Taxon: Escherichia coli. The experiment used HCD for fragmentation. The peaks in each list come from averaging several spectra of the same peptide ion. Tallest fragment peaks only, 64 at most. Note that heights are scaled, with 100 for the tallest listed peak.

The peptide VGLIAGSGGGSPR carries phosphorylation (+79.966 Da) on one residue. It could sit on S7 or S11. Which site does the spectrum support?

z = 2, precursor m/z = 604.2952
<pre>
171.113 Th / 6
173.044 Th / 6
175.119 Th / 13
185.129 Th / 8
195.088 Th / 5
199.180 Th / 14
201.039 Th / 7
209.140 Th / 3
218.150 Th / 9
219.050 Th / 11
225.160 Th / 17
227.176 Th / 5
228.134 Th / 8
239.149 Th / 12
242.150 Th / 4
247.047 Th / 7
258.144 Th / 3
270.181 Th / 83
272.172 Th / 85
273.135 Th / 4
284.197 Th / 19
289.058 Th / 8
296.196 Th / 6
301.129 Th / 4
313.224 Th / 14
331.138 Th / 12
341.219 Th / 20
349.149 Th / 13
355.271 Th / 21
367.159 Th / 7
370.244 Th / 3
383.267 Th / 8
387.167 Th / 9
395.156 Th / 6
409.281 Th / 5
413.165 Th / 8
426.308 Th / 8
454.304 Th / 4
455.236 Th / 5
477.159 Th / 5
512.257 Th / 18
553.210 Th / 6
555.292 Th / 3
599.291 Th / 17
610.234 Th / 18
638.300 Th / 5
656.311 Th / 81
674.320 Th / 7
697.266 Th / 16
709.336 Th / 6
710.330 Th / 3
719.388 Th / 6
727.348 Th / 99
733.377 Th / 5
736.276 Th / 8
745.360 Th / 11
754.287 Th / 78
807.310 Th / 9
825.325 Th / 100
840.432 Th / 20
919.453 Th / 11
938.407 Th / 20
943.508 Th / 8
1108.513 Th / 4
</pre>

S11 accounts for y5+ at 553.210 and y6+ at 610.234, which S7 cannot do. Modification site S11, peptide VGLIAGSGGGS(ph)PR.

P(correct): 99%
Peak assignments: 175.119 -> y1+, 272.172 -> y2+, 553.210 -> y5+, 610.234 -> y6+, 697.266 -> y7+, 754.287 -> y8+, 825.325 -> y9+, 413.165 -> y9++, 938.407 -> y10+, 1108.513 -> y12+, 270.181 -> b3+, 383.267 -> b4+, 454.304 -> b5+, 455.236 -> y5-H3PO4+, 512.257 -> y6-H3PO4+, 599.291 -> y7-H3PO4+, 656.311 -> y8-H3PO4+, 736.276 -> y8-H2O+, 727.348 -> y9-H3PO4+, 807.310 -> y9-H2O+, 840.432 -> y10-H3PO4+, 355.271 -> a4+, 426.308 -> a5+, 171.113 -> internal GL, 185.129 -> internal IA, 199.180 -> internal LI-CO, 227.176 -> internal LI, 242.150 -> internal IAG, 284.197 -> internal GLI